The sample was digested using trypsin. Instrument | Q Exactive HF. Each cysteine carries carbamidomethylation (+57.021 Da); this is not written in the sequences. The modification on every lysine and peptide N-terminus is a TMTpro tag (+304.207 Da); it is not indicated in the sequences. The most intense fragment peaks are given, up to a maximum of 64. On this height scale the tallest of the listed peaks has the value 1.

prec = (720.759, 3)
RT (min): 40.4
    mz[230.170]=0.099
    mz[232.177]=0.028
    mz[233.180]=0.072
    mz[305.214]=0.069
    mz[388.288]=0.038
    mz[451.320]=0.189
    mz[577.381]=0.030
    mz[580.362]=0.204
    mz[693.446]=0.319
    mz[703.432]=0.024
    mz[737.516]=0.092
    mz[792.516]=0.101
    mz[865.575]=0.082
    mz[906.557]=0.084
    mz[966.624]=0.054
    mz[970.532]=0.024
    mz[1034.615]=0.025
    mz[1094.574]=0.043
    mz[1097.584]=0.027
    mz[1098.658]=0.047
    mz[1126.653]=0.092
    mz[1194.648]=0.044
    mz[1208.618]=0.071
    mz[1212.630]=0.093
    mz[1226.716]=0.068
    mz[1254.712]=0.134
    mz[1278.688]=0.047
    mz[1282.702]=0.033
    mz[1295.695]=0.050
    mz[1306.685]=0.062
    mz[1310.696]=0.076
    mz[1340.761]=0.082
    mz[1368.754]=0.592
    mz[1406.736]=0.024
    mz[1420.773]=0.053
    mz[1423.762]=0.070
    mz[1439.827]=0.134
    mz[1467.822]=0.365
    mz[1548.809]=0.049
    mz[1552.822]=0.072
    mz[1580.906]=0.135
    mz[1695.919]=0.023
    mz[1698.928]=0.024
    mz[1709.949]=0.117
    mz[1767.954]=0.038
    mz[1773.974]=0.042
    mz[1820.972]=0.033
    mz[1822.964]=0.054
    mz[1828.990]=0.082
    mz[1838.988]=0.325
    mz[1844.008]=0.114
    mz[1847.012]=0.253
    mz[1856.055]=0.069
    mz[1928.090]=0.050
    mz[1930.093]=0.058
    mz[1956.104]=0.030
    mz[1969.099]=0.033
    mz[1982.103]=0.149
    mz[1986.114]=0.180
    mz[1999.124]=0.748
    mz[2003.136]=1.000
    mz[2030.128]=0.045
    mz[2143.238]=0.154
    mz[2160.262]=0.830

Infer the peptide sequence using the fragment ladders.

The precursor ion at m/z 720.759 carries charge 3+, so its neutral mass is 2159.255 Da.

y-ion ladder, read starting at the C-terminus, from H2O plus a proton (19.018):
y1 451.320: +432.302 = K(+304.21)
y2 580.362: +129.042 = E
y3 693.446: +113.084 = L/I
y4 792.516: +99.070 = V
y5 906.557: +114.041 = N
y6 1034.615: +128.058 = Q
y7 1194.648: +160.033 = C(+57.02)
y8 1295.695: +101.047 = T
y9 1423.762: +128.067 = Q
End of the y ladder to MH+: 736.50 = K(+304.21) with the terminal +304.21

b ions in order from the N-terminus, measured from a proton (1.007):
b1 737.516: +736.509 = K(+304.21) with the terminal +304.21
b2 865.575: +128.059 = Q
b3 966.624: +101.049 = T
b4 1126.653: +160.029 = C(+57.02)
b5 1254.712: +128.059 = Q
b6 1368.754: +114.042 = N
b7 1467.822: +99.068 = V
b8 1580.906: +113.084 = L/I
b9 1709.949: +129.043 = E
What remains between the final b ion and the whole peptide (MH+, less water)? 432.30 = K(+304.21)

Calculated mass 2159.255 Da; matched peptide KQTCQNVLEK. The steps do not tell L from I, so the letters chosen there are not shown by the ladders.

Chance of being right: 0.99
Ion assignments: [(305.214, "tag ion"), (451.320, "y(1)"), (580.362, "y(2)"), (693.446, "y(3)"), (737.516, "b(1)"), (792.516, "y(4)"), (865.575, "b(2)"), (906.557, "y(5)"), (966.624, "b(3)"), (1034.615, "y(6)"), (1098.658, "a(4)"), (1126.653, "b(4)"), (1194.648, "y(7)"), (1226.716, "a(5)"), (1254.712, "b(5)"), (1295.695, "y(8)"), (1340.761, "a(6)"), (1368.754, "b(6)"), (1406.736, "y(9)-NH3"), (1423.762, "y(9)"), (1439.827, "a(7)"), (1467.822, "b(7)"), (1580.906, "b(8)"), (1709.949, "b(9)"), (2160.262, "p")]